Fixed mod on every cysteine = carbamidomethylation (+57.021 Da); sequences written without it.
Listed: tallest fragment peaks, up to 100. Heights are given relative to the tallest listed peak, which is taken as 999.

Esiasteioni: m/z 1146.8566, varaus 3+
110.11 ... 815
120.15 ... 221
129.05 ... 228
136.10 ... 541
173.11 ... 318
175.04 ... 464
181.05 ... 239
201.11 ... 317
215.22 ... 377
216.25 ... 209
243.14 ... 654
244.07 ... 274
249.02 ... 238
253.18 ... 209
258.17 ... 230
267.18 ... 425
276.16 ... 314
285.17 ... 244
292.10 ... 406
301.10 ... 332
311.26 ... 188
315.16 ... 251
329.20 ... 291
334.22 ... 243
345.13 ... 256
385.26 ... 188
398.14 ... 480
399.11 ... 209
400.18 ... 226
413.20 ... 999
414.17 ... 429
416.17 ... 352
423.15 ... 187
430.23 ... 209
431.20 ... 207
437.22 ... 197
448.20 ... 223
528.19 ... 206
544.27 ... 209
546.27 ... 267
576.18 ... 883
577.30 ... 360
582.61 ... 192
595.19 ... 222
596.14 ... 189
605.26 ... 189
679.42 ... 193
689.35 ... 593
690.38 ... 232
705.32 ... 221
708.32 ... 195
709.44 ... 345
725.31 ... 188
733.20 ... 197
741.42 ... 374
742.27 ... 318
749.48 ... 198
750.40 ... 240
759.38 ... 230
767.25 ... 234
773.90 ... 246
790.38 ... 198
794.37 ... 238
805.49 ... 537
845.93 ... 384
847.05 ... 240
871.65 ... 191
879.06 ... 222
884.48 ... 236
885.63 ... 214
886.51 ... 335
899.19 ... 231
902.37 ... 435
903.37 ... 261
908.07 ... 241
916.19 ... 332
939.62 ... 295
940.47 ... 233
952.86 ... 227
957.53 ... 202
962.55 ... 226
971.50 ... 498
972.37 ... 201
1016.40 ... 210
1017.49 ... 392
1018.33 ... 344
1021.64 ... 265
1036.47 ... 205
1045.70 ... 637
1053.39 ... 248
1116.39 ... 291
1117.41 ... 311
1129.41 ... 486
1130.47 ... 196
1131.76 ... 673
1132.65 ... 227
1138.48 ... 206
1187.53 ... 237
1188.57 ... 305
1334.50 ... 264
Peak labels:
| m/z | ion |
|---|---|
| 276.16 | y2 +EK |
| 413.20 | y3 +H |
| 576.18 | y4 +Y |
| 689.35 | y5 +L |
| 345.13 | y5++ |
| 902.37 | y7 +NV |
| 1017.49 | y8 +D |
| 1187.53 | y10 +AV |
| 201.11 | b2 +AE |
| 315.16 | b3 +N |
| 416.17 | b4 +T |
| 1116.39 | b9 |
| 741.42 | b12++ +LHD |
| 805.49 | b13++ +Q |
| 879.06 | b14++ +F |
| 971.50 | b16++ +GQ |
| 1053.39 | b17++ +Y |
| 129.05 | y1-H2O |
| 258.17 | y2-H2O |
| 398.14 | b4-H2O |
| 962.55 | b16-H2O++ |
| 173.11 | a2 |
| 749.48 | y12++ or b6 |
| 884.48 | y7-H2O or b22+++ |
| 110.11 | immonium H |
| 120.15 | immonium F |
| 136.10 | immonium Y |
| 577.30 | y4 isotope |
| 690.38 | y5 isotope |
| 903.37 | y7 isotope |
Plausible peptides:
  AENTM[+15.9949]WHETLHDQFGQYFAVDNVLYHEK (confidence 0.99)
Mods: oxidation on M5
Explained intensity: 38%
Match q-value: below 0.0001
Order not shown by the fragments: A1-E2, M5-T9, L10-D12, G15-Q16, A19-V20, N22-V23, E27-K28

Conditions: The sample was prepared from Salmonella phage SPN3US. Sample conditions: material: cells; medium: M9CA medium with glucose. Proteolytic enzyme: trypsin. Acquisition instrument: Orbitrap Fusion Lumos. Fragment masses are of low resolution, good to about 0.5 m/z.